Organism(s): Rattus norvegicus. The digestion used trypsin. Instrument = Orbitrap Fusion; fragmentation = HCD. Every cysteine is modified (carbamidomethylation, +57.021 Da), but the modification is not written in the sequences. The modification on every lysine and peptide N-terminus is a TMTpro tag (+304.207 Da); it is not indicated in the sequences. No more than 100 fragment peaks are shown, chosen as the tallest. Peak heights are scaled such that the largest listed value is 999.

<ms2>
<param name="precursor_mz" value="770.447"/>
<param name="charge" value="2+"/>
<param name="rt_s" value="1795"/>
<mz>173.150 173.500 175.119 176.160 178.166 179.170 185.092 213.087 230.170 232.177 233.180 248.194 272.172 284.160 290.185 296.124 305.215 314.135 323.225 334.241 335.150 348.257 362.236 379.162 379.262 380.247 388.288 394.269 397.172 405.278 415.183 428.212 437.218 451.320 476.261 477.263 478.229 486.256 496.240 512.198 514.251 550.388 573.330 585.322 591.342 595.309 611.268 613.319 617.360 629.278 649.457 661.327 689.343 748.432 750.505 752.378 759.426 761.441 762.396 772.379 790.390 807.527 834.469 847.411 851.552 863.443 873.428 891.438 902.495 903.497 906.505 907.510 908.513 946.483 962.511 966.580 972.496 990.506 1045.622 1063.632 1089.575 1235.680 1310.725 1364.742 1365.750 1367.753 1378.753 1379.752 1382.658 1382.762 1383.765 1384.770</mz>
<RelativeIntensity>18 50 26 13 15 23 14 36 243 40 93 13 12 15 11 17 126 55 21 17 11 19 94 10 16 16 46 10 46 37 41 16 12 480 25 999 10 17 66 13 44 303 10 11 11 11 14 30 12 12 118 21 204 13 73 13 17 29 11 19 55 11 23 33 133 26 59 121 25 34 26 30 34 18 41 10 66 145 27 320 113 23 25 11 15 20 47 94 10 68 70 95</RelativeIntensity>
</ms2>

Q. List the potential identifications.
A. GDPDTTVVK - 0.99

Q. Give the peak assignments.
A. internal-DP-CO 185.092; internal-DP 213.087; internal-PDT-H2O 296.124; intact tag 305.215; internal-PDT 314.135; a1+ 334.241; b1+ 362.236; internal-PDTT 415.183; y1+ 451.320; b2+ 477.263; internal-PDTTV 514.251; y2+ 550.388; internal-PDTTVV 613.319; y3+ 649.457; b4+ 689.343; y4+ 750.505; precursor-H2O++ 761.441; a5+ 762.396; b5-H2O+ 772.379; b5+ 790.390; y5+ 851.552; a6+ 863.443; b6-H2O+ 873.428; b6+ 891.438; a7+ 962.511; y6+ 966.580; b7-H2O+ 972.496; b7+ 990.506; y7-H2O+ 1045.622; y7+ 1063.632; b8+ 1089.575

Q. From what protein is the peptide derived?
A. DNA topoisomerase 2 (Top2b, A0A8I5Y7L4), residues 1251 to 1259.

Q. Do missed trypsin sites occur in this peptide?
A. The peptide contains none.

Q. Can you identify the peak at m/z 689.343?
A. m/z 689.343 represents b4+, namely the first 4 residues (GDPD), charge 1+.

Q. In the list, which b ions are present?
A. b1, b2, b4, b5, b6, b7 and b8.